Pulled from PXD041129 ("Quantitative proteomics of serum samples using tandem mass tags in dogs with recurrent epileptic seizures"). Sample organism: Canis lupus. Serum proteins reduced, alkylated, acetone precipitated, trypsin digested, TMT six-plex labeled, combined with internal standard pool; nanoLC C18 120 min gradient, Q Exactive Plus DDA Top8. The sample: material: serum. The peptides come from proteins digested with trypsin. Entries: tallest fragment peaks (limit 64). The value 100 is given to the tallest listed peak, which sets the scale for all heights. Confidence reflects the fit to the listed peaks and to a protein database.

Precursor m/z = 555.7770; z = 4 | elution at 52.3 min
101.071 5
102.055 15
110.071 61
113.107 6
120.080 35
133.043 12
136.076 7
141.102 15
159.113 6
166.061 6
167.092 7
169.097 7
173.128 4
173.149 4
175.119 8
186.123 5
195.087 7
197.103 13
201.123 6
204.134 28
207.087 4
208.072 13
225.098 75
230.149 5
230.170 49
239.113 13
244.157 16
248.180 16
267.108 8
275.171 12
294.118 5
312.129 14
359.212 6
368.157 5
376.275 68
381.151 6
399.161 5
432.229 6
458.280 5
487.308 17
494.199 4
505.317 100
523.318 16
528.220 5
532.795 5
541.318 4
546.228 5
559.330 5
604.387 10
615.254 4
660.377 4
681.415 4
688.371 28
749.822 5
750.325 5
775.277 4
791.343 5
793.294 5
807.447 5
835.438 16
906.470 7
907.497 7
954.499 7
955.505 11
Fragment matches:
| m/z | ion |
|---|---|
| 376.275 | y1 +K[TMT6plex] |
| 505.317 | y2 +E |
| 604.387 | y3 +V |
| 225.098 | b2 +SH |
| 312.129 | b3 +S |
| 399.161 | b4 +S |
| 546.228 | b5 +F |
| 793.294 | b7 +SC[Carbamidomethyl] |
| 487.308 | y2-18 |
| 244.157 | y2-18(2+) |
| 207.087 | b2-18 |
| 294.118 | b3-18 |
| 381.151 | b4-18 |
| 528.220 | b5-18 |
| 615.254 | b6-18 |
| 775.277 | b7-18 |
| 749.822 | b14-17(2+) |
| 197.103 | a2 |
| 173.128 | VT-28 internal |
| 201.123 | VT internal |
| 239.113 | TH internal |
| 101.071 | immonium Q |
| 102.055 | immonium E |
| 110.071 | immonium H |
| 120.080 | immonium F |
| 133.043 | immonium C(cam) |
| 230.170 | intact tag |
| 750.325 | b14-17(2+)+i |
Shortlist:
1. SHSSFSC[Carbamidomethyl]LVTHQGSTVEK[TMT6plex]	highly likely
Modified residues: carbamidomethylation on C7 and a TMT 6/10/11-plex tag on K18 | Chemical formula: C91[13C]4H151N26[15N]O32S | Monoisotopic mass: 2219.0844 Da | Intensity explained: 65% | Bond coverage: 8 of 17 | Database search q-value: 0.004 | Neutral mass: 2219.079 Da | Order taken from the database: S1-H2, S6-C7, L8-T15